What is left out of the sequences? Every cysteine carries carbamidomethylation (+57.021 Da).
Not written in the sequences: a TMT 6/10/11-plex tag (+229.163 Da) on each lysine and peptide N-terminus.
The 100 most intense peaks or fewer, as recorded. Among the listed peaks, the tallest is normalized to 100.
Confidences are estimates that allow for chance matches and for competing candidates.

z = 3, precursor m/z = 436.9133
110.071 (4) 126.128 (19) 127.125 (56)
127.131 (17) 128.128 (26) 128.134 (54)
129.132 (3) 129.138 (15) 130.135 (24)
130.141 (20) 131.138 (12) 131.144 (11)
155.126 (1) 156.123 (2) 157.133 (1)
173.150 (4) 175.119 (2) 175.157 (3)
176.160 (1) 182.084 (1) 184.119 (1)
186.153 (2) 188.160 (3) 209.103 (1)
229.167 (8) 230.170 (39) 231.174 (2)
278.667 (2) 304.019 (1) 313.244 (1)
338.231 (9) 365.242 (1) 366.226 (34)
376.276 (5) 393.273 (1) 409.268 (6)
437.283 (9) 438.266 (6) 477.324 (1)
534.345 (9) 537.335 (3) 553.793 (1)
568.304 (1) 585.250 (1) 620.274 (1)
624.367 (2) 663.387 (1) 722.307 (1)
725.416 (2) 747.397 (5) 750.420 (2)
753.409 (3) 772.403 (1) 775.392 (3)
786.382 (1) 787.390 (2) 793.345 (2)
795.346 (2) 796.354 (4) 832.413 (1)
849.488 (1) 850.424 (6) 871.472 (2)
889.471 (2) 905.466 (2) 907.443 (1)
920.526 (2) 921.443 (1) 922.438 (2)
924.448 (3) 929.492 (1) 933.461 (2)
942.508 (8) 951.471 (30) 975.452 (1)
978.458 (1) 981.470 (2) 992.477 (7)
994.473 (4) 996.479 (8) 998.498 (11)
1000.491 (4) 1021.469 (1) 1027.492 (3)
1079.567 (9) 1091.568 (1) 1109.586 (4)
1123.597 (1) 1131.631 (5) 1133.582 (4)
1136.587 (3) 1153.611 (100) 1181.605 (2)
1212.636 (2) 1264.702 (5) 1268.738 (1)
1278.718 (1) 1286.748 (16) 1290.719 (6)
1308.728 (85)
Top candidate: HAVSEGTK, carrying a sodium ion in place of a proton (+21.982 Da) at an undetermined site
Probability correct: 40%
Explained peaks: y1 = 376.276, y2 = 477.324, y3 = 534.345, y5 = 772.403, y6 = 871.472, y7 = 942.508, b1²⁺ = 184.119, b3 = 537.335, b4 = 624.367, b5 = 775.392, b6 = 832.413, b7 = 933.461, a5 = 747.397, a7 = 905.466, precursor = 1308.728, H immonium = 110.071, cleaved tag = 230.170, tag reporter = 126.128, tag reporter = 127.125, tag reporter = 127.131, tag reporter = 128.128, tag reporter = 128.134, tag reporter = 129.132, tag reporter = 129.138, tag reporter = 130.135, tag reporter = 130.141, tag reporter = 131.138, tag reporter = 131.144, cleaved tag+i = 231.174

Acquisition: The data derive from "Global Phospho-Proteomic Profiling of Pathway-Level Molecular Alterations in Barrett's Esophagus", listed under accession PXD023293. Taxon: Homo sapiens. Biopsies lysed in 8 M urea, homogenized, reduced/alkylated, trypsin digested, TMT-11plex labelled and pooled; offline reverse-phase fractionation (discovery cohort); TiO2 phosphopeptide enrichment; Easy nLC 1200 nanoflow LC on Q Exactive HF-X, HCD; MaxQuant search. Sample details: material: esophageal biopsy; multiplexed: Barrett's esophagus, paired adjacent normal and non-Barrett's control biopsies. Peptides were produced with trypsin as the protease. The spectra were recorded on Q Exactive HF-X. These are deconvoluted peaks, so an ion of higher charge, the precursor included, can appear at its 1+ m/z.